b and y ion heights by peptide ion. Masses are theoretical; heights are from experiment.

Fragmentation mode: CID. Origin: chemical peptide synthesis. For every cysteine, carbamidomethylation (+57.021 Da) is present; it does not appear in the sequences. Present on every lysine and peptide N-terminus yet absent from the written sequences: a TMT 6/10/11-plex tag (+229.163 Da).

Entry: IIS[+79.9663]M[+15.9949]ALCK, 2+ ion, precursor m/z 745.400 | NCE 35
    867.463:999 y5
    536.306:869 y2
    649.390:849 y3
    343.254:809 b1
    376.276:739 y1
    456.338:719 b2
    720.428:509 y4
    954.493:380 b6
    1034.461:350 y6
    841.409:260 b5
    1147.545:250 y7
    1114.524:200 b7
    574.276:110 y7++
    770.372:100 b4
    623.337:50 b3
    517.734:40 y6++

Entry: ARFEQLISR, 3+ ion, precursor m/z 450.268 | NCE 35
    587.843:999 b8++
    431.243:839 b5++
    544.327:799 b7++
    488.319:769 y4
    367.213:739 b4++
    487.785:519 b6++
    375.235:509 y3
    175.119:470 y1
    616.378:400 y5
    262.151:220 y2
    229.158:190 b2++
    745.420:140 y6
    301.207:120 b1
    302.692:110 b3++
    244.663:90 y4++
    892.489:80 y7
    974.562:60 b6
    131.579:50 y2++
    373.214:50 y6++
    457.308:40 b2
    733.419:30 b4
    188.121:20 y3++
    308.692:20 y5++
    524.799:20 y8++
    861.478:20 b5
    604.377:10 b3

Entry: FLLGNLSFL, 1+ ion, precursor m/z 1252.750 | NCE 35
    1121.656:999 b8
    974.587:639 b7
    887.555:589 b6
    774.471:519 b5
    603.407:240 b3
    490.323:190 b2
    660.428:140 b4
    377.239:70 b1
    876.519:30 y8
    763.435:10 y7

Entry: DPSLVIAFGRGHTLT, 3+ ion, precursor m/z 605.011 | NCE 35
    528.278:999 y5
    741.400:579 y7
    740.417:490 b12++
    642.366:230 b4
    790.941:190 b13++
    888.469:160 y8
    643.377:140 b10++
    959.506:110 y9
    536.799:100 y10++
    671.888:80 b11++
    529.282:60 b3
    854.518:60 b6
    925.556:60 b7
    480.257:50 y9++
    345.197:40 b1
    444.738:40 y8++
    734.917:40 y14++
    847.483:40 b14++
    1072.590:40 y10
    471.256:30 y4
    586.333:20 y11++
    684.379:20 y6
    233.150:10 y2
    334.197:10 y3
    686.391:10 y13++

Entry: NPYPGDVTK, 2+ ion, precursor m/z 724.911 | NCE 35
    1105.609:999 y8
    576.392:899 y3
    845.493:899 y6
    873.430:649 b6
    344.213:559 b1
    604.329:519 b3
    691.419:210 y4
    376.276:200 y1
    477.323:130 y2
    423.250:90 y6++
    441.266:90 b2
    701.382:70 b4
    1008.556:70 y7
    1073.547:70 b8
    748.440:60 y5
    972.499:60 b7
    758.403:30 b5
    504.782:20 y7++
    553.308:20 y8++
    374.724:10 y5++

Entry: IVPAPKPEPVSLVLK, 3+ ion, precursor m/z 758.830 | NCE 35
    917.084:999 y13++
    645.913:819 b8++
    532.865:649 b6++
    442.323:629 b2
    966.619:589 y14++
    984.665:539 y7
    833.039:500 y11++
    343.254:450 b1
    1210.761:380 y9
    893.566:250 b13++
    788.544:240 y5
    489.360:230 y2
    588.428:150 y3
    610.413:150 b4
    376.276:140 y1
    743.974:90 b10++
    787.490:90 b11++
    701.512:80 y4
    844.032:80 b12++
    950.108:70 b14++
    694.439:50 b9++
    1064.723:50 b6
    707.465:30 b5
    887.613:30 y6
    1290.819:30 b8
    492.836:20 y7++
    539.375:20 b3
    581.392:20 b7++
    605.884:20 y9++
    784.513:20 y10++
    868.558:20 y12++
    1113.708:10 y8

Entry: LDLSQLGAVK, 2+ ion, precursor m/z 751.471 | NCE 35
    458.281:999 b2
    1044.661:739 y8
    603.403:679 y4
    376.276:529 y1
    899.540:460 b6
    931.577:460 y7
    786.456:450 b5
    716.487:380 y5
    1027.599:370 b8
    1126.667:370 b9
    571.365:300 b3
    475.344:270 y2
    1159.688:220 y9
    658.397:210 b4
    956.561:170 b7
    343.254:160 b1
    546.381:150 y3
    844.545:150 y6

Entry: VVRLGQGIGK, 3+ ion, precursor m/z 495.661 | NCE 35
    433.297:999 y2
    603.403:350 y4
    578.872:240 y9++
    470.301:170 b7++
    546.381:150 y3
    377.760:130 b5++
    292.708:120 b3++
    526.843:120 b8++
    441.790:110 b6++
    428.307:100 b2
    329.239:90 b1
    376.276:80 y1
    555.353:80 b9++
    788.483:50 y6
    529.338:40 y8++
    584.408:30 b3
    754.514:30 b5
    901.567:30 y7
    451.287:20 y7++
    731.461:20 y5
    882.572:20 b6
    697.492:10 b4
    1052.678:10 b8
    1109.699:10 b9

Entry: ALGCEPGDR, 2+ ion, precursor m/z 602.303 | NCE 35
    760.386:999 b5
    444.220:929 y4
    1029.487:440 b8
    903.399:130 y8
    301.207:120 b1
    790.315:120 y7
    414.291:110 b2
    175.119:90 y1
    631.344:90 b4
    733.293:70 y6
    471.313:50 b3
    573.263:50 y5
    287.135:20 y5++
    290.146:20 y2
    914.460:20 b7

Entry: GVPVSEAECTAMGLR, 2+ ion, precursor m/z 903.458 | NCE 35
    1420.656:999 y13
    386.260:420 b2
    287.192:190 b1
    808.380:170 y7
    1008.460:170 y9
    1224.535:160 y11
    582.381:130 b4
    798.456:120 b6
    998.536:110 b8
    869.493:60 b7
    937.423:60 y8
    1137.503:60 y10
    648.350:40 y6
    1259.614:40 b10
    1323.603:40 y12
    547.302:30 y5
    669.413:30 b5
    1330.651:30 b11
    1461.692:30 b12
    1519.724:30 y14
    288.203:20 y2
    345.224:20 y3
    476.265:20 y4
    483.313:20 b3
    710.832:20 y13++
    1158.566:20 b9
    1518.713:20 b13
    1631.797:20 b14
    612.771:10 y11++